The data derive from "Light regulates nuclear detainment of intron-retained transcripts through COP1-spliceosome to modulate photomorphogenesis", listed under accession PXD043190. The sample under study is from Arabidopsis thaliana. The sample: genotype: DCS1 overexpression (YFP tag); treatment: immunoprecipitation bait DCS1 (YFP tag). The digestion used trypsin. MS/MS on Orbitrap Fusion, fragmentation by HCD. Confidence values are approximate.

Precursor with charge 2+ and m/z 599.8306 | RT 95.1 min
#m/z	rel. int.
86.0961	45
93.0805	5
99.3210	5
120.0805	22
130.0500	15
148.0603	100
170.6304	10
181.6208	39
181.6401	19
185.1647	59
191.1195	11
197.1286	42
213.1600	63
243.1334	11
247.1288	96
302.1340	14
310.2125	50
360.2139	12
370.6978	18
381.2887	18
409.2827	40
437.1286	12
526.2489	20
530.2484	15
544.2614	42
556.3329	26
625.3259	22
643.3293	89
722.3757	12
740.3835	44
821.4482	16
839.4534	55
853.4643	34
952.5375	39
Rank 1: VLESDVPVLVE, firm
Mods: none; Formula: C54H91N11O19; Theoretical neutral mass: 1197.6493 Da; Matched intensity: 81%; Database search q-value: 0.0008; Specificity: one end was not made by the enzyme; Residues whose order the peaks leave open: V1-L2, E3-D5
Peak assignments:
148.0603  y1
247.1288  y2
643.3293  b6
213.1600  b2
185.1647  a2
839.4534  b8
310.2125  int PVL
86.0961  L/I immonium
740.3835  b7
544.2614  b5
197.1286  int VP
409.2827  int VPVL
952.5375  b9
556.3329  y5
625.3259  b6-H2O
526.2489  b5-H2O
821.4482  b8-H2O
130.0500  y1-H2O
302.1340  int SDV
722.3757  b7-H2O
360.2139  y3
243.1334  int LE